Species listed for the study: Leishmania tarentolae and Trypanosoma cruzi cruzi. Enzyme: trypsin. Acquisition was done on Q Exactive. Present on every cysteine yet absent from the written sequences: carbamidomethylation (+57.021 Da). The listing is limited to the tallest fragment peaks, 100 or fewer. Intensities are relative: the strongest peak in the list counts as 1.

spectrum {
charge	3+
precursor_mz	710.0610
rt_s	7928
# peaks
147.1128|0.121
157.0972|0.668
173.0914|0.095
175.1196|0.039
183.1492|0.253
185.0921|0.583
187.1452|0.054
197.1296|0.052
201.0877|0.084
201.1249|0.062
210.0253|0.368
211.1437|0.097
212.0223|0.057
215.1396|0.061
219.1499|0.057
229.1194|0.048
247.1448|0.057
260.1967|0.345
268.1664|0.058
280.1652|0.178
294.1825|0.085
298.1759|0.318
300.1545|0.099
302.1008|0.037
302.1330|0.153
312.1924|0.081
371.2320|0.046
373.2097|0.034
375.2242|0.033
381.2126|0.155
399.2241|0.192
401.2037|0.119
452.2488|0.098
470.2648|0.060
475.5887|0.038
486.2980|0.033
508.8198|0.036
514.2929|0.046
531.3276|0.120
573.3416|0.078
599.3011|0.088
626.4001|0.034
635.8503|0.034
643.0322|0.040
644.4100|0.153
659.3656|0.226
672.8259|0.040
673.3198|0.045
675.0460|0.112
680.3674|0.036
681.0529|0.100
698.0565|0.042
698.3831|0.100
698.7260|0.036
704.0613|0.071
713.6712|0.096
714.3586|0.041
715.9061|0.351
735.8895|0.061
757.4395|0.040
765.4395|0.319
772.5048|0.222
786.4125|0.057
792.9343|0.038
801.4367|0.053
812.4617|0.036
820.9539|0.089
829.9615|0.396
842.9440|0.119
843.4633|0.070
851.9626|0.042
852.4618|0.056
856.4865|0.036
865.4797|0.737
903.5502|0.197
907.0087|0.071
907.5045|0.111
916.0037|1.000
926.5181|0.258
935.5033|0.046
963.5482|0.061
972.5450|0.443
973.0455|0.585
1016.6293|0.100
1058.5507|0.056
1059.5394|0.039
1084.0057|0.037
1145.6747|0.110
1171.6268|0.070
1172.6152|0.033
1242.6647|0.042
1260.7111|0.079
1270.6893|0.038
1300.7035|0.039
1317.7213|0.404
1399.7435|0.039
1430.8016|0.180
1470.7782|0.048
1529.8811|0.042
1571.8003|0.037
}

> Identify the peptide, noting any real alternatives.
SPLTAEVLGDELMKIRDIK - confident

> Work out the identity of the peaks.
{"y(16)²⁺": 916.0037, "y(15)²⁺": 865.4797, "a(2)": 157.0972, "y(17)²⁺ isotope": 973.0455, "b(2)": 185.0921, "y(17)²⁺": 972.5450, "y(11)": 1317.7213, "y(14)²⁺": 829.9615, "y(12)²⁺": 715.9061, "y(2)": 260.1967, "y(13)²⁺": 765.4395, "b(3)": 298.1759, "internal-PL-CO": 183.1492, "y(11)²⁺": 659.3656, "y(6)": 772.5048, "y(7)": 903.5502, "b(4)": 399.2241, "y(12)": 1430.8016, "b(3)-H2O": 280.1652, "b(4)-H2O": 381.2126, "internal-TAE": 302.1330, "y(5)": 644.4100, "y(1)": 147.1128, "y(4)": 531.3276, "internal-TAEV": 401.2037, "y(16)-H2O²⁺ isotope": 907.5045, "y(9)": 1145.6747, "y(8)": 1016.6293, "y(18)³⁺": 681.0529, "internal-AEV": 300.1545, "b(5)-H2O": 452.2488, "internal-PL": 211.1437, "internal-TA": 173.0914, "y(14)-H2O²⁺": 820.9539, "b(6)": 599.3011, "internal-PLT-H2O": 294.1825, "internal-AE": 201.0877, "internal-PLT": 312.1924, "y(10)": 1260.7111, "y(9)²⁺": 573.3416, "y(16)-H2O²⁺": 907.0087, "parent-H2O³⁺": 704.0613, "internal-EV-CO": 201.1249, "internal-LT": 215.1396, "y(17)-H2O²⁺": 963.5482, "b(5)": 470.2648, "internal-LT-CO": 187.1452, "internal-LT-H2O": 197.1296, "internal-EV": 229.1194, "a(4)": 371.2320, "y(4)-NH3": 514.2929, "y(13)": 1529.8811, "y(11)-NH3": 1300.7035, "internal-GDE": 302.1008, "b(7)-H2O": 680.3674, "y(8)²⁺": 508.8198, "y(5)-H2O": 626.4001, "y(3)": 375.2242}